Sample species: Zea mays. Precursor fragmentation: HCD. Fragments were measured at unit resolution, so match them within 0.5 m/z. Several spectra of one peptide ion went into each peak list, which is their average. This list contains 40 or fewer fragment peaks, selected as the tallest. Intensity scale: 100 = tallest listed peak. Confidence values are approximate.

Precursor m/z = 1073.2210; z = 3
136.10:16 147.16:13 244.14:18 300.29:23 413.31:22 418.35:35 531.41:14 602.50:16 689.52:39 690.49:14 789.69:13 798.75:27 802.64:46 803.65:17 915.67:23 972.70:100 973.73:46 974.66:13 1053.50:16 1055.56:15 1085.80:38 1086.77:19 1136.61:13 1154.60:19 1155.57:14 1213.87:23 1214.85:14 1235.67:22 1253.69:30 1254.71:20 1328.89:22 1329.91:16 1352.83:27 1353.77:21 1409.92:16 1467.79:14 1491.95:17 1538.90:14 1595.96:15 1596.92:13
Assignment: DALLIGSHMDTVVDAGMYDGALGIISAISALK (confidence 99%)
Chemical formula: C141H233N35O46S2; Explained intensity: 93%; Bonds covered: 21 of 31
Assigned peaks: 136.10 (imm. Y), 147.16 (y1), 300.29 (b3), 413.31 (b4), 418.35 (y4), 531.41 (y5), 602.50 (y6), 689.52 (y7), 690.49 (y7+i), 789.69 (b16-H2O^2), 798.75 (b16^2), 802.64 (y8), 803.65 (y8+i), 915.67 (y9), 972.70 (y10), 973.73 (y10+i), 1053.50 (b10), 1085.80 (y11), 1086.77 (y11+i), 1136.61 (b11-H2O), 1154.60 (b11), 1155.57 (b11+i), 1213.87 (y13), 1214.85 (y13+i), 1235.67 (b12-H2O), 1253.69 (b12), 1254.71 (b12+i), 1328.89 (y14), 1329.91 (y14+i), 1352.83 (b13), 1353.77 (b13+i), 1467.79 (b14), 1491.95 (y15), 1538.90 (b15), 1595.96 (b16), 1596.92 (b16+i)